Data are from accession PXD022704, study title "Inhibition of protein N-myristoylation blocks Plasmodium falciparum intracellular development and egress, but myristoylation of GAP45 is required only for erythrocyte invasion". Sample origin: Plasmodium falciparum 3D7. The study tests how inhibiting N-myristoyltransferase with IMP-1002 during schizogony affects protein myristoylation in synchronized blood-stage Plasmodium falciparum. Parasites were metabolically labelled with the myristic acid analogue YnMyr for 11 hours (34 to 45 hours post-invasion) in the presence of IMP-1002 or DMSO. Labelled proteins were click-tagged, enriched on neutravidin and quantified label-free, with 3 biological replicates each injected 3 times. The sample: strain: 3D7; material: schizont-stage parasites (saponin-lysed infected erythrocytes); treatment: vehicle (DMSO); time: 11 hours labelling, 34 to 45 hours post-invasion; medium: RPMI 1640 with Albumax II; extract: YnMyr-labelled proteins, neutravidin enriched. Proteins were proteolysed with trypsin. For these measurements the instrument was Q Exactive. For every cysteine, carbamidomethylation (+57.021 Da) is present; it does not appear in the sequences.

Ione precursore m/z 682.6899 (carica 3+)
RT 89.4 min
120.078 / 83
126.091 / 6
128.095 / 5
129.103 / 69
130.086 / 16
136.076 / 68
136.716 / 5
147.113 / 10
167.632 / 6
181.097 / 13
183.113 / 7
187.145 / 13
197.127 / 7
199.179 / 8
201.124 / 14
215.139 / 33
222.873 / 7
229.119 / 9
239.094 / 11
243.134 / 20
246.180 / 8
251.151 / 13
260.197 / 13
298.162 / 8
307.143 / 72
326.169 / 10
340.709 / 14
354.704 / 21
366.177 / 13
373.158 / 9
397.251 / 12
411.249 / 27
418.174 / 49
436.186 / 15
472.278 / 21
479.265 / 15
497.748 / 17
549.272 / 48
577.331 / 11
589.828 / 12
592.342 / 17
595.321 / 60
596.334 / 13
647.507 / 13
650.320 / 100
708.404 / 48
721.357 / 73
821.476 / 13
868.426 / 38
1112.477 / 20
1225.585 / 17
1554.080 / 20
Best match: TKDLHIILDEFATLECK (almost certain)
Modified residues: only the fixed ones; Formula: C91H148N22O29S; Theoretical neutral mass: 2045.0503 Da; Backbone bonds with an ion: 10 of 16; From protein: Alkaline phosphatase, putative (PF3D7_0912400, Q8I328); Location: 384-400; Taxon: Plasmodium falciparum; Measured neutral mass: 2045.048 Da; Residues whose order the peaks leave open: T1-H5, L8-E10
Identified fragments: Imm-F at 120.078 | y1-H2O at 129.103 | y1-NH3 at 130.086 | y1 at 147.113 | TL-CO internal at 187.145 | TL-H2O internal at 197.127 | DL-CO internal at 201.124 | TL internal at 215.139 | DL internal at 229.119 | LE internal at 243.134 | LH internal at 251.151 | b5++ at 298.162 | y2 at 307.143 | b6++ at 354.704 | DLH internal at 366.177 | b7++ at 411.249 | y3-H2O at 418.174 | y3 at 436.186 | DLHI internal at 479.265 | y4 at 549.272 | b10++ at 589.828 | b5 at 595.321 | y5 at 650.320 | b6 at 708.404 | y6 at 721.357 | b7 at 821.476 | y7 at 868.426 | y10 at 1225.585